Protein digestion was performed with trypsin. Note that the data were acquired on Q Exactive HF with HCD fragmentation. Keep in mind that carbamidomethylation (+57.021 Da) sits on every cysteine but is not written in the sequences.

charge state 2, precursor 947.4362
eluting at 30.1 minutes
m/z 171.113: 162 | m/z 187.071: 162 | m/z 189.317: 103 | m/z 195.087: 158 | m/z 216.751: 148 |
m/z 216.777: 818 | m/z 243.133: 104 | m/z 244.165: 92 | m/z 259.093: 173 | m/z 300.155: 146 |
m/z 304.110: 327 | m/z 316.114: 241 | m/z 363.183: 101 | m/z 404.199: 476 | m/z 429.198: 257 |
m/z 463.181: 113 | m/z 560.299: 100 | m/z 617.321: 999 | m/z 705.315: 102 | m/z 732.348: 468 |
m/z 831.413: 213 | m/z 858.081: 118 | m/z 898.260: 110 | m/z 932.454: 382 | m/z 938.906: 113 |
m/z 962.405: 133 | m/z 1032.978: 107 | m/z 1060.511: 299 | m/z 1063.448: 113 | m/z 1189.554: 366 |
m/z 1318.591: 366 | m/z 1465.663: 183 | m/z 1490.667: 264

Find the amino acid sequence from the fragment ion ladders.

The precursor is at m/z 947.4362, its charge is 2+, and its neutral mass is 1892.858 Da.

y ladder (C-terminus first), start = water + proton (19.018):
y? 404.199: +385.181 = residues not identified by this step
y? 560.299: +156.100 = R
y? 617.321: +57.022 = G
y? 732.348: +115.027 = D
y? 831.413: +99.065 = V
y? 932.454: +101.041 = T
y? 1060.511: +128.057 = Q
y? 1189.554: +129.043 = E
y? 1318.591: +129.037 = E
y? 1465.663: +147.072 = F
Final y -> MH+: 428.20 = residues not identified by this step

Reading from the N-terminal end, the b series starts at a proton (1.007):
b2 171.113: +170.106 = a gap consistent with A + V, or G + L/I
b3 300.155: +129.042 = E
b4 429.198: +129.043 = E
b6 705.315: +276.117 = a gap consistent with E + F
b8 962.405: +257.090 = a gap consistent with C(+57.02) + P, or E + Q
b9 1063.448: +101.043 = T
b? 1490.667: +427.219 = residues not identified by this step
From the last b ion to the whole peptide (MH+, less water): 385.19 = residues not identified by this step

Sequence with mass gaps: [170.106]EEFEEQTVDGR[385.181].

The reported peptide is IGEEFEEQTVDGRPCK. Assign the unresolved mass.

IG accounts for the 170.106 gap (calc. 170.106).
PC(cam)K accounts for the 385.181 gap (calc. 385.178).
Its calculated mass is 1892.857 Da, and the precursor gives 1892.858.

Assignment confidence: firm, 99%
Fragment annotation:
617.321  y5
404.199  y3
732.348  y6
932.454  y8
1189.554  y10
1318.591  y11
1060.511  y9
1490.667  b13
429.198  b4
316.114  int(GEE)
831.413  y7
1465.663  y12
259.093  int(EE)
171.113  b2
187.071  int(GE)
300.155  b3
962.405  b8
1063.448  b9
463.181  int(GEEF)
938.906  precursor-NH3^2
705.315  b6
560.299  y4